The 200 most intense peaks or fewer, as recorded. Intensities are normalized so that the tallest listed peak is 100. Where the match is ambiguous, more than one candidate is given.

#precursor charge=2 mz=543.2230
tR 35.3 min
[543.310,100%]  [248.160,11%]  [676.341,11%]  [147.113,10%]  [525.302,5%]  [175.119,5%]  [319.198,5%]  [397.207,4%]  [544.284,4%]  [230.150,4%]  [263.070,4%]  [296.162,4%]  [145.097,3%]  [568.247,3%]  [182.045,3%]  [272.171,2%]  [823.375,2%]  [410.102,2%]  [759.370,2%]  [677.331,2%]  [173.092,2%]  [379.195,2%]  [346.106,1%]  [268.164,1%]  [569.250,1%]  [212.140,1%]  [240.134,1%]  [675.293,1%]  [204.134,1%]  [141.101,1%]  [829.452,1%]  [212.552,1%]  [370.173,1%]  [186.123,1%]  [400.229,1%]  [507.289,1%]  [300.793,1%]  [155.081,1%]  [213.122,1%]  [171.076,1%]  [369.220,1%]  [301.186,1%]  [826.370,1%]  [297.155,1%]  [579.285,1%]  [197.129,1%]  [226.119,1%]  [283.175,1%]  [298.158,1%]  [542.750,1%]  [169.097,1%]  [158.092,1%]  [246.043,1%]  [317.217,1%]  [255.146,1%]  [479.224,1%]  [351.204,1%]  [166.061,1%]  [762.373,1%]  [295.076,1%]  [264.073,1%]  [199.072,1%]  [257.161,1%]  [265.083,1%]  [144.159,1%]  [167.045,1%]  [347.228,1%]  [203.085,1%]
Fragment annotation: 175.119 y1 +R; 272.171 y2 +P; 579.285 y5 +GSY; 676.341 y6 +P; 823.375 y7 +M[Oxidation]; 263.070 b2 +DM[Oxidation]; 410.102 b3 +M[Oxidation]; 158.092 y1-NH3; 255.146 y2-NH3; 199.072 b2-CH4SO; 346.106 b3-CH4SO; 264.073 b2 isotope
Best hit: DM[Oxidation]M[Oxidation]PGSYPR [99%]
Formula: C44H68N12O16S2
Monoisotopic mass: 1084.4318 Da
Error: -0.3 ppm
Intensity explained: 13%
Neutral mass: 1084.431 Da

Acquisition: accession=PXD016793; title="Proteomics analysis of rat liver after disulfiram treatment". Sample organism: Rattus norvegicus. Recorded for this sample: strain: Sprague-Dawley; material: liver; treatment: none (standard diet alone); dose: 0 mg/kg body weight; medium: standard diet; time: 12 weeks. Digested with trypsin. How were the spectra acquired? On Q Exactive, using HCD.